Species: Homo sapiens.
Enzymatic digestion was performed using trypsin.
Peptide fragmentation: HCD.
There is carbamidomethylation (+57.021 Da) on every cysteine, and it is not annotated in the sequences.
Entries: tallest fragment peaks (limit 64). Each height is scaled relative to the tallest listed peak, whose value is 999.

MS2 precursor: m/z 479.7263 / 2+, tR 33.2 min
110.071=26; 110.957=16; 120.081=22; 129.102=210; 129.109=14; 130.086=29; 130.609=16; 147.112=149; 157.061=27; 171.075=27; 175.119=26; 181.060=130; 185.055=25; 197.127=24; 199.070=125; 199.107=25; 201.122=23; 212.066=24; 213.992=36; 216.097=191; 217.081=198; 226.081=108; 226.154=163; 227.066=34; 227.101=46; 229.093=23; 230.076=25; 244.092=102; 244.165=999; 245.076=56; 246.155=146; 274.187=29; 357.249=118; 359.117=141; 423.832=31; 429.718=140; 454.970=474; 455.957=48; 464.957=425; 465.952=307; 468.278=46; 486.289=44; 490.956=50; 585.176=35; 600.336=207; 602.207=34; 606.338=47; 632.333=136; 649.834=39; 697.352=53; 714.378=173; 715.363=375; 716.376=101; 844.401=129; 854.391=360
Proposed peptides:
1) NEN[Deamidated]NELPK [confident, 98%]
Theoretical neutral mass: 957.4403 Da
Protein: Interleukin-1 receptor type 1 (IL1R1, P14778)
Species: Homo sapiens
Order not fixed by the main ion series: none
Fragment matches:
y1	147.112
y2	244.165
y3	357.249
y4	486.289
y5	600.336
y6	715.363
y7	844.401
b2	244.092
b3	359.117
b5	602.207
y1-H2O	129.102
y1-NH3	130.086
y2-H2O	226.154
y4-H2O	468.278
y6-H2O	697.352
b2-H2O	226.081
b2-NH3	227.066
b5-NH3	585.176
a2	216.097
int(EN[Deamidated]-CO)	217.081
int(N[Deamidated]N)	230.076
int(EN[Deamidated])	245.076